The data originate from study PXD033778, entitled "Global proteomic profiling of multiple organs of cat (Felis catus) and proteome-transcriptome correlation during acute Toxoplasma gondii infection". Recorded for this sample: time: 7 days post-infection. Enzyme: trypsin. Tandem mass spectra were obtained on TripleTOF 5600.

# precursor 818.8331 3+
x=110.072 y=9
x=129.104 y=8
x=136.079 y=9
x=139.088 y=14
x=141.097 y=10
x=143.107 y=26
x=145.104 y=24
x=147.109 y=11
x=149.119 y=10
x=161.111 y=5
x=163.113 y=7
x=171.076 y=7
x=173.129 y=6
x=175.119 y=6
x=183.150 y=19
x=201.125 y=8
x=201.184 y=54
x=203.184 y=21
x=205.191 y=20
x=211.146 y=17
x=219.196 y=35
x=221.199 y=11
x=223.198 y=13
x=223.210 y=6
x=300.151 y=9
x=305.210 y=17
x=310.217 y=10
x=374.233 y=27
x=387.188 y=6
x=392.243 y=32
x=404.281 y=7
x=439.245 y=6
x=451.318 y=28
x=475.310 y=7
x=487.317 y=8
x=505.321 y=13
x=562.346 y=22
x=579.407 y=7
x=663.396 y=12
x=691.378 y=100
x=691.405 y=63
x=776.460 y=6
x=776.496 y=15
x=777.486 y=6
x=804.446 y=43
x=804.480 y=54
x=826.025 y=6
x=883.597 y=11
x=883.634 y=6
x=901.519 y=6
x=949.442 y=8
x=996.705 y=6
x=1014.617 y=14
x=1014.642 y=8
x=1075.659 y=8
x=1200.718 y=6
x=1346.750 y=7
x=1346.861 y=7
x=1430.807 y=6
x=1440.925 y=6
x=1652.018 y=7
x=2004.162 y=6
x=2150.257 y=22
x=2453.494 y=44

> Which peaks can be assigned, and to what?
451.318  y1
883.634  y2
996.705  y3
777.486  y8++
826.025  y9++
392.243  b1
505.321  b2
562.346  b3
691.405  b4
804.480  b5
901.519  b6
1014.617  b7
2004.162  b13
487.317  b2-H2O
663.396  a4

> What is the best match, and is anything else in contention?
[+304.2054]-SLGEIPIVESEIK[+304.2054]K[+304.2054], confident

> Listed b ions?
b1, b2, b3, b4, b5, b6, b7 and b13.

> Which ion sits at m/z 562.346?
Ion b3 is the peak at m/z 562.346: the first 3 residues (SLG), charge 1+.

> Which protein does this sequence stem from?
Coatomer subunit beta (COPB1, A0ABI7YNT6), residues 482 to 495.